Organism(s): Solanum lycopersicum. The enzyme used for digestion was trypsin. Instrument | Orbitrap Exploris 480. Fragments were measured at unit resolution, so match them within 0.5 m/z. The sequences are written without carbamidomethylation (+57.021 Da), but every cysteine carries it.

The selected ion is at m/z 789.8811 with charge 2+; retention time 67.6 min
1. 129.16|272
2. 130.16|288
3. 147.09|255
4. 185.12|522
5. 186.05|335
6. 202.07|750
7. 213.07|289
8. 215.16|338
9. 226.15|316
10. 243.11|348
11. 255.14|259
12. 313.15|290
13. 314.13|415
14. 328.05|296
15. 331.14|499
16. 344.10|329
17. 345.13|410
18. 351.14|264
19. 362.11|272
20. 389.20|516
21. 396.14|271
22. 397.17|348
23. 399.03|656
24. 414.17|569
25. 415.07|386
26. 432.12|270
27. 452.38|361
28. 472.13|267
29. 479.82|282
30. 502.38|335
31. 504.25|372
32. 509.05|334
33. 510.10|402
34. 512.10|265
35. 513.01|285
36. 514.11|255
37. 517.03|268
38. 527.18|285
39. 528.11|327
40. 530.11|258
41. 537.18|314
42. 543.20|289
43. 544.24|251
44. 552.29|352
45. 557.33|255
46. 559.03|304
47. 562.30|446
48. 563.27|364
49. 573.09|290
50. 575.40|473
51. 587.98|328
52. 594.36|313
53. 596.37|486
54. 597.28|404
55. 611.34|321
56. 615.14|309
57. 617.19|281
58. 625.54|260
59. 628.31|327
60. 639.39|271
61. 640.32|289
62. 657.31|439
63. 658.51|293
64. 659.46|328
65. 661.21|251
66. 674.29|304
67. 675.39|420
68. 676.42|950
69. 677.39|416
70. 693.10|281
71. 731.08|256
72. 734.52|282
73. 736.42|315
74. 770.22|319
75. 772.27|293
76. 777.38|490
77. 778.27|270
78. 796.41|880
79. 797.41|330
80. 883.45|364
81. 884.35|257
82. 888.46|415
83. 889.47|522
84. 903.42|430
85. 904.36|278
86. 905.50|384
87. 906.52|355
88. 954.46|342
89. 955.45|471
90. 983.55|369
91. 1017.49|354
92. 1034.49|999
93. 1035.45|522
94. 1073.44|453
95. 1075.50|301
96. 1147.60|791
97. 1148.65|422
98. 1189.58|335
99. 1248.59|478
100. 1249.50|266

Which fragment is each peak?
y9 at 1034.49, y6 at 676.42, y10 at 1147.60, b2 at 202.07, b4-H2O at 414.17, y9 13C at 1035.45, y3 at 389.20, b3 at 331.14, y7 at 777.38, y11 at 1248.59, y5 at 575.40, b6-NH3 at 657.31, b8 at 903.42, y10 13C at 1148.65, y6 13C at 677.39, b3-NH3 at 314.13, y8 at 905.50, y4 at 504.25, b6 at 674.29, b10 at 1075.50, b3-H2O at 313.15, b5-H2O at 527.18, b8 13C at 904.36, y1-H2O at 129.16, b4 at 432.12, y7 13C at 778.27, y11 13C at 1249.50, y1 at 147.09, y5-H2O at 557.33

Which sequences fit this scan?
SNETLEQTTADLEK
Confidence in the match: 99%

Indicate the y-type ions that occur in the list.
y1, y3, y4, y5, y6, y7, y8, y9, y10 and y11.

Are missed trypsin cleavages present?
Missed cleavages: none.

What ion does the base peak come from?
At m/z 1034.49: y9, corresponding to the last 9 residues (EQTTADLEK), charge 1+.

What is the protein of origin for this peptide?
ATP synthase delta chain, chloroplastic (A0A3Q7JX44), residues 81 to 94.